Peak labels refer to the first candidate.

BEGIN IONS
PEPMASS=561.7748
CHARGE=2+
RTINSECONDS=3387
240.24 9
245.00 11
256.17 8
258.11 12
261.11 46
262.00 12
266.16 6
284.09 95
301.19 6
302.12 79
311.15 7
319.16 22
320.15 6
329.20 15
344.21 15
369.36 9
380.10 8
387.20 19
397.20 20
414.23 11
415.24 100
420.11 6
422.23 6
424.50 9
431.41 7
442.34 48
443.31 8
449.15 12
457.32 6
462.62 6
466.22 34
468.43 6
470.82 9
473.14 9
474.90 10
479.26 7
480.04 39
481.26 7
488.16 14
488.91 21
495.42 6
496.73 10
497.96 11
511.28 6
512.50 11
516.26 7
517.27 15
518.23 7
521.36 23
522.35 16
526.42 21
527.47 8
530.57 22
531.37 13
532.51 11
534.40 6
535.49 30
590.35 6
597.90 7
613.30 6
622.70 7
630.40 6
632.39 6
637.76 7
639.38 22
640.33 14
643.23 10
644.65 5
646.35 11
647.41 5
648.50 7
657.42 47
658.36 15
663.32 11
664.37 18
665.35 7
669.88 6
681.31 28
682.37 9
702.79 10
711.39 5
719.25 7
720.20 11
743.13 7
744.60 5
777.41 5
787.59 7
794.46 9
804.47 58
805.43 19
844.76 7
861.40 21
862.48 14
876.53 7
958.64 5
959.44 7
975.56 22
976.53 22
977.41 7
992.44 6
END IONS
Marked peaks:
240.24 b2-H2O
258.11 b2
302.12 y3-NH3
311.15 b3-H2O
319.16 y3
329.20 b3
414.23 a4
442.34 b4
443.31 b4 M+1
466.22 y4
639.38 b6-H2O
657.42 b6
658.36 b6 M+1
663.32 y6-H2O
681.31 y6
682.37 y6 M+1
777.41 y7-NH3
794.46 y7
804.47 b7
805.43 b7 M+1
861.40 b8
862.48 b8 M+1
975.56 b9
Best match: KEALNTFGNE
P(correct): 99%
Next best: n/a
Elemental formula: C48H75N13O18
Error: -0.2 ppm
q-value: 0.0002
From protein: Fatty acid synthase subunit alpha (fas2, Q10289)
Protein positions: 1461-1470

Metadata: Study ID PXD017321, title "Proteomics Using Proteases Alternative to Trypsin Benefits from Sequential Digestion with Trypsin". Sample: Schizosaccharomyces pombe OY26. Sample details: strain: oy26; material: whole cell lysate; extract: in-gel digest with GluC. Digestion enzyme: Glu-C. The spectra come from LTQ Orbitrap Elite, and fragmentation was by CID. Fragments were measured at unit resolution, so match them within 0.5 m/z.